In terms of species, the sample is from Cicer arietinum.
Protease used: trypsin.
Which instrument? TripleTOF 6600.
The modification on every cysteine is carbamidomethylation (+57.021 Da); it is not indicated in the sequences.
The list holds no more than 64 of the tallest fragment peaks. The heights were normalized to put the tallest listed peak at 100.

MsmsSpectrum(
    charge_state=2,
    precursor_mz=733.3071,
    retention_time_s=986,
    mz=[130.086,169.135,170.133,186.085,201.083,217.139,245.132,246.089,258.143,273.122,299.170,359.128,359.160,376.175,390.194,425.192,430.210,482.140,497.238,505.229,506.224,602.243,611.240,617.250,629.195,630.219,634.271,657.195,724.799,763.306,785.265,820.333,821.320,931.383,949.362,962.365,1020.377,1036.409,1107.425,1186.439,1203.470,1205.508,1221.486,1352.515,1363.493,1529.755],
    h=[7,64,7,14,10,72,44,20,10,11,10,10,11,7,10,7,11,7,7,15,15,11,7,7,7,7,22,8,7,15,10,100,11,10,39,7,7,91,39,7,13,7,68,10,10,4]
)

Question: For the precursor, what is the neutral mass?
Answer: 1464.600 Da [(m/z − 1.00728) × 2].

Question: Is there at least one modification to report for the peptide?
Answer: No modification to report.

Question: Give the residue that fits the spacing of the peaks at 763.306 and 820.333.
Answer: The spacing of 57.027 matches glycine (G), whose residue mass is 57.021.

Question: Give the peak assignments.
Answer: 390.194 [y3+] | 505.229 [y4+] | 634.271 [y5+] | 763.306 [y6+] | 820.333 [y7+] | 949.362 [y8+] | 1036.409 [y9+] | 1107.425 [y10+] | 1221.486 [y11+] | 611.240 [y11++] | 1352.515 [y12+] | 245.132 [b2+] | 430.210 [b4+] | 130.086 [y1-NH3+] | 258.143 [y2-H2O+] | 617.250 [y5-NH3+] | 1203.470 [y11-H2O+] | 602.243 [y11-H2O++] | 217.139 [a2+] | 724.799 [parent-NH3++] | 186.085 [int. NA] | 246.089 [int. MN]

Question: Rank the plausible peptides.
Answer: LMNASEGEEDNEK (0.99)

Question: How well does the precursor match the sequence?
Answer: By calculation the m/z is 733.3092, which means an error of -2.9 ppm.

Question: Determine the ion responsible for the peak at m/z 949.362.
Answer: m/z 949.362 is identified as y8+, representing the last 8 residues (EGEEDNEK), charge 1+.